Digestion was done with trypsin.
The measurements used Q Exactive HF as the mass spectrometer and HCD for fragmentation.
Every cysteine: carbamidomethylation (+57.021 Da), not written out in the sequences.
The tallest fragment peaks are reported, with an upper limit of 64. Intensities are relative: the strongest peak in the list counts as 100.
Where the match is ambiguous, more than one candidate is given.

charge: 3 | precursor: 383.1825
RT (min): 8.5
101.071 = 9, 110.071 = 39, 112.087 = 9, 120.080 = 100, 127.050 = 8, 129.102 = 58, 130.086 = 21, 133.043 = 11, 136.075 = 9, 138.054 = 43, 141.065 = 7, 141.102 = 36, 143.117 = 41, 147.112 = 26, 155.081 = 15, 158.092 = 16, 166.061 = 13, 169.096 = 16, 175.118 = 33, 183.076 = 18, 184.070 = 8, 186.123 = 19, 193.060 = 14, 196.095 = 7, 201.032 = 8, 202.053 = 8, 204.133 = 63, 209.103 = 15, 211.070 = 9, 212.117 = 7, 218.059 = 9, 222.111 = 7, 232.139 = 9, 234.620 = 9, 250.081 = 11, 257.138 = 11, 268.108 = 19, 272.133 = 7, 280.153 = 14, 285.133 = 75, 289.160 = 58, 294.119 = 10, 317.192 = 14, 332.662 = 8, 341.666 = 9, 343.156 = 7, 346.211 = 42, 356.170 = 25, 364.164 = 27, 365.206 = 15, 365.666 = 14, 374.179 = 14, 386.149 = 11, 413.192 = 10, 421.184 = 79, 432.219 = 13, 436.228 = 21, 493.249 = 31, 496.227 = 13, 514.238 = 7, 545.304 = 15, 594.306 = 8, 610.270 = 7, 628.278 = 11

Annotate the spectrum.
147.11 [y1 +K], 204.13 [y2 +G], 364.16 [y3 +C], 421.18 [y4 +G], 285.13 [b2 +FH], 356.17 [b3 +A], 413.19 [b4 +G], 514.24 [b5 +T], 628.28 [b6 +N], 129.10 [y1-H2O], 130.09 [y1-NH3], 186.12 [y2-H2O], 496.23 [b5-H2O], 610.27 [b6-H2O], 257.14 [a2], 110.07 [Imm-H], 120.08 [Imm-F], 133.04 [Imm-C(cam)]

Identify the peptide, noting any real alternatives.
  FHAGTNVGCGK (firm)

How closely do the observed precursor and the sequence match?
Calculated m/z 383.1820 implies an error of +1.4 ppm.

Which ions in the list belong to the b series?
b2, b3, b4, b5 and b6.

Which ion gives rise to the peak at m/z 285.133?
Identity of m/z 285.133: b2 - the first 2 residues (FH), charge 1+.